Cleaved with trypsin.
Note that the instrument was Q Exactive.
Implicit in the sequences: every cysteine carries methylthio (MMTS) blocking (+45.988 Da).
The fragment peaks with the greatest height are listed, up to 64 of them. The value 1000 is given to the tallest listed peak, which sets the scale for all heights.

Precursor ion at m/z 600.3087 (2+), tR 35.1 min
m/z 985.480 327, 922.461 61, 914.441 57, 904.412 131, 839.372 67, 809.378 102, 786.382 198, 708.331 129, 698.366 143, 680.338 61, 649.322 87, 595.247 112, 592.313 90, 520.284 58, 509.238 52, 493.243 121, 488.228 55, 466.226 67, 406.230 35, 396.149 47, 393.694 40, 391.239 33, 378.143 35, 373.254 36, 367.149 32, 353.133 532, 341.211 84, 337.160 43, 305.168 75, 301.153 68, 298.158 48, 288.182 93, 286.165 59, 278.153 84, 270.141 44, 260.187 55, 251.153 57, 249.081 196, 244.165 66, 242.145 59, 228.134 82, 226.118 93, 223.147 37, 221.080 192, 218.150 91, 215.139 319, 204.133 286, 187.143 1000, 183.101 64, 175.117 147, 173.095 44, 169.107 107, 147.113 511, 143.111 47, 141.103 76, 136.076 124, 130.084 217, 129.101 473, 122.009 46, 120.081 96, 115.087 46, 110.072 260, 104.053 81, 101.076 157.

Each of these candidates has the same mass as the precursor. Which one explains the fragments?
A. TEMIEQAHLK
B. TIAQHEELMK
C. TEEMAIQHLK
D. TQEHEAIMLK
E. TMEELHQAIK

B = TIAQHEELMK.

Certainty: firm
Fragment annotation: 104.053 is Imm-M | 110.072 is Imm-H | 129.101 is y1-H2O | 147.113 is y1 | 187.143 is a2 | 215.139 is b2 | 278.153 is y2 | 337.160 is int AQH | 378.143 is int HEE-H2O | 391.239 is y3 | 393.694 is y6++ | 396.149 is int HEE | 493.243 is y8++ | 509.238 is int HEEL | 520.284 is y4 | 649.322 is y5 | 680.338 is b6 | 786.382 is y6 | 809.378 is b7 | 914.441 is y7 | 922.461 is b8 | 985.480 is y8